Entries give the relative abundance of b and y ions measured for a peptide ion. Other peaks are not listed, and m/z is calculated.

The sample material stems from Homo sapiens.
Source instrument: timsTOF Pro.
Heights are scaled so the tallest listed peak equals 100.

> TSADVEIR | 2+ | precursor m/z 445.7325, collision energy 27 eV
288.203 <14> <y2>
375.151 <14> <b4>
417.246 <8> <y3>
474.219 <11> <b5>
516.314 <28> <y4>
603.262 <12> <b6>
631.341 <39> <y5>
702.378 <100> <y6>
789.410 <28> <y7>

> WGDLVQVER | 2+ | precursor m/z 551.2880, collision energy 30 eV
304.162 <35> <y2>
359.135 <97> <b3>
403.230 <44> <y3>
472.219 <34> <b4>
531.289 <76> <y4>
571.287 <40> <b5>
630.357 <100> <y5>
743.441 <41> <y6>
798.414 <32> <b7>
858.468 <44> <y7>
915.489 <40> <y8>

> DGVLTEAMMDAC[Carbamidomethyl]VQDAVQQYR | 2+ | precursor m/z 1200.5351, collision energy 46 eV
466.241 <100> <y3>
594.299 <75> <y4>
764.405 <62> <y6>
817.376 <83> <b8>
948.417 <79> <b9>
1007.490 <65> <y8>
1106.559 <59> <y9>
1134.481 <63> <b11>

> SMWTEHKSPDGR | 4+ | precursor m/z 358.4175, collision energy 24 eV
174.087 <5> <y3^2+>
232.140 <45> <y2>
398.707 <80> <y7^2+>
444.220 <44> <y4>
463.228 <38> <y8^2+>
513.752 <39> <y9^2+>
531.252 <60> <y5>
659.347 <100> <y6>

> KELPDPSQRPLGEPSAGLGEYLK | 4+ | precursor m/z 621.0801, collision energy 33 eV
260.197 <46> <y2>
305.166 <37> <y5^2+>
361.708 <45> <y6^2+>
371.229 <77> <b3>
390.219 <29> <y7^2+>
423.260 <27> <y3>
469.253 <25> <y9^2+>
517.779 <50> <y10^2+>
552.303 <27> <y4>
583.309 <31> <b5>
609.324 <100> <y5>
659.859 <20> <b12^2+>
680.361 <43> <b6>
715.880 <29> <y14^2+>
722.408 <34> <y6>
724.381 <67> <b13^2+>
767.393 <4> <b7>
779.430 <60> <y7>
816.423 <58> <b15^2+>
850.467 <74> <y8>
857.960 <27> <y16^2+>
880.452 <18> <b17^2+>
895.452 <27> <b8>
936.994 <35> <b18^2+>
937.499 <19> <y9>
965.505 <4> <b19^2+>
1034.552 <26> <y10>
1056.042 <22> <y20^2+>

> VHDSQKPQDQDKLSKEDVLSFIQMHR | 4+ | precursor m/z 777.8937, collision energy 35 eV
352.162 <44> <b3>
443.218 <87> <y3>
459.734 <91> <y7^2+>
516.276 <69> <y8^2+>
565.811 <44> <y9^2+>
571.277 <72> <y4>
684.361 <44> <y5>
695.347 <78> <b6>
760.379 <100> <b13^2+>
831.429 <83> <y6>
915.998 <73> <y15^2+>
918.461 <38> <y7>
920.458 <39> <b8>
932.463 <39> <b16^2+>
1031.546 <52> <y8>
1095.055 <65> <y18^2+>
1130.614 <9> <y9>

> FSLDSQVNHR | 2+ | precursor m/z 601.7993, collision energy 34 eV
235.108 <100> <b2>
426.221 <71> <y3>
463.219 <39> <b4>
525.289 <49> <y4>
855.407 <59> <y7>

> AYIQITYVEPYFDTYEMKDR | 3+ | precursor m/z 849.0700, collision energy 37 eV
235.108 <85> <b2>
348.192 <92> <b3>
418.241 <30> <y3>
476.250 <55> <b4>
549.281 <22> <y4>
589.334 <63> <b5>
602.769 <35> <y9^2+>
678.324 <20> <y5>
684.300 <58> <y10^2+>
690.382 <46> <b6>
732.827 <42> <y11^2+>
797.348 <63> <y12^2+>
841.387 <23> <y6>
846.882 <100> <y13^2+>
928.414 <53> <y14^2+>
942.435 <18> <y7>
978.938 <75> <y15^2+>
1035.480 <30> <y16^2+>
1057.462 <22> <y8>
1081.556 <28> <b9>
1099.509 <66> <y17^2+>
1156.051 <28> <y18^2+>
1204.530 <28> <y9>
1464.646 <35> <y11>

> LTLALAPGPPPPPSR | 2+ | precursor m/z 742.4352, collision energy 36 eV
215.139 <19> <b2>
328.223 <44> <b3>
359.204 <15> <y3>
399.260 <63> <b4>
456.257 <20> <y4>
512.344 <28> <b5>
553.309 <23> <y5>
583.381 <26> <b6>
650.362 <22> <y6>
737.456 <15> <b8>
747.415 <25> <y7>
804.436 <12> <y8>
901.489 <100> <y9>
931.561 <6> <b10>
972.526 <13> <y10>
1028.614 <25> <b11>
1085.610 <22> <y11>
1125.667 <14> <b12>
1156.647 <13> <y12>

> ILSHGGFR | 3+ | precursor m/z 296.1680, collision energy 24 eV
287.148 <91> <y5^2+>
322.187 <58> <y2>
330.664 <100> <y6^2+>
379.209 <24> <y3>
436.230 <50> <y4>
573.289 <79> <y5>

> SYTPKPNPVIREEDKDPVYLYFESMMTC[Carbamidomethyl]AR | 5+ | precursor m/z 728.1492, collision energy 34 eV
246.156 <40> <y2>
251.103 <34> <b2>
406.187 <22> <y3>
492.761 <34> <b9^2+>
507.234 <23> <y4>
549.303 <8> <b10^2+>
638.275 <100> <y5>
769.315 <35> <y6>
813.910 <24> <b14^2+>
856.347 <13> <y7>
877.957 <36> <b15^2+>
885.446 <20> <b8>
935.471 <25> <b16^2+>
985.390 <3> <y8>
1132.458 <14> <y9>